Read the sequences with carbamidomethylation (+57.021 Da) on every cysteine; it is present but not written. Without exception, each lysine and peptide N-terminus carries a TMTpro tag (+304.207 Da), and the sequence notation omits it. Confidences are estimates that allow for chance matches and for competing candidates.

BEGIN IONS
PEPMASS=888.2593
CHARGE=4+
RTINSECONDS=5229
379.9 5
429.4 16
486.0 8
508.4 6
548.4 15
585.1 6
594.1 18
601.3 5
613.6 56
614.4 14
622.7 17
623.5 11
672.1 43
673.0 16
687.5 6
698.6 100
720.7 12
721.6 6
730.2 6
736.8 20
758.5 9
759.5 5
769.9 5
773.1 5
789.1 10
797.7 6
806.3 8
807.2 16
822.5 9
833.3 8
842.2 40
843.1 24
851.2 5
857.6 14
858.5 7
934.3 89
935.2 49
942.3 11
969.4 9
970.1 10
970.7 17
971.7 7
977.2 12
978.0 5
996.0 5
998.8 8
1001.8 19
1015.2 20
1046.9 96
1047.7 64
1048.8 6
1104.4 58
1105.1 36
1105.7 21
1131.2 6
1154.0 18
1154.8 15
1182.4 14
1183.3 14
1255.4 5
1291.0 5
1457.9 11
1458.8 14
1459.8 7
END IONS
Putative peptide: GVLIAVLDTGVDPGAPGMQVTTDGKPK as its M+1 isotope
Chance of being right: 80%
Alternatives: GVLIAVLDTGVDPGAPGMQ(deam)VTTDGKPK (confidence 10%)
A deamidated peptide is hard to tell from a heavier isotope of the unmodified one.
Source protein: Tripeptidyl-peptidase 2 (TPP2, P29144)
Residues: 37-63
Protein's organism: Homo sapiens
Fragment matches, taking the likeliest candidate:
* 429.4 = b6^2+
* 486.0 = b7^2+
* 548.4 = y2
* 672.1 = b11^2+
* 687.5 = b4
* 758.5 = b5
* 759.5 = b5 13C
* 822.5 = y19^3+
* 842.2 = b15^2+
* 857.6 = b6
* 858.5 = b6 13C
* 934.3 = y12^2+
* 969.4 = y13^2+
* 970.7 = b7
* 971.7 = b7 13C
* 1046.9 = y15^2+
* 1104.4 = y16^2+
* 1154.0 = y17^2+
* 1182.4 = y18^2+
* 1457.9 = b12

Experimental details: The sample was taken from Homo sapiens. Recorded for this sample: material: retina (macular punch inferior to fovea); mixed in multiplex: post-mortem interval 12 h and 18 h, 7 donors; fraction: high pH fraction 33% acetonitrile. For digestion, trypsin was used. Instrument and fragmentation method: Orbitrap Eclipse, CID. Fragment m/z values are accurate only to about 0.5.